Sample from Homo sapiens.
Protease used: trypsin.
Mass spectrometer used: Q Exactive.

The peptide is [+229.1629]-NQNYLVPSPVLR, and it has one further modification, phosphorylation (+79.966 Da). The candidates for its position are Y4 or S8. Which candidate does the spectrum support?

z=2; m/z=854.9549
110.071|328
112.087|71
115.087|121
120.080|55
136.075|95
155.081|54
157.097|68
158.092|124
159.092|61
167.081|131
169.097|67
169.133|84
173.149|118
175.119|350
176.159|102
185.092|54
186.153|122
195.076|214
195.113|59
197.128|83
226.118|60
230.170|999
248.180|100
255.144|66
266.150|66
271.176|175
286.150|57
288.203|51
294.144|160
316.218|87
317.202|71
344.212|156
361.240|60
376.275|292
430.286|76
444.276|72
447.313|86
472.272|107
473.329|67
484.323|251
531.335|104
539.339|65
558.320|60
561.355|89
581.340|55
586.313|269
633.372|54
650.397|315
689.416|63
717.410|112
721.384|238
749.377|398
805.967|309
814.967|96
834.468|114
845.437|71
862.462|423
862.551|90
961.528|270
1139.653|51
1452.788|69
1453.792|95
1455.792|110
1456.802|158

It is on S8, making the peptide [+229.1629]-NQNYLVPS[+79.9663]PVLR. The observation of b4 at 749.377, b5 at 862.462 and b6 at 961.528 is consistent with S8 and inconsistent with Y4.

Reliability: secure, 99%
What each peak is: 112.087 = immonium R-NH3 | 136.075 = immonium Y | 158.092 = y1-NH3 | 169.133 = int(VP-CO) | 175.119 = y1 | 197.128 = int(VP) | 230.170 = tag ion | 271.176 = y2-NH3 | 288.203 = y2 | 316.218 = a1 | 344.212 = b1 | 444.276 = a2 | 472.272 = b2 | 484.323 = y4 | 558.320 = a3 | 586.313 = b3 | 650.397 = y6-H3PO4 | 721.384 = a4 | 749.377 = b4 | 805.967 = parent-H3PO4^2 | 834.468 = a5 | 845.437 = b5-NH3 | 862.462 = b5 | 862.551 = y8-H3PO4 | 961.528 = b6 | 1139.653 = y10-H3PO4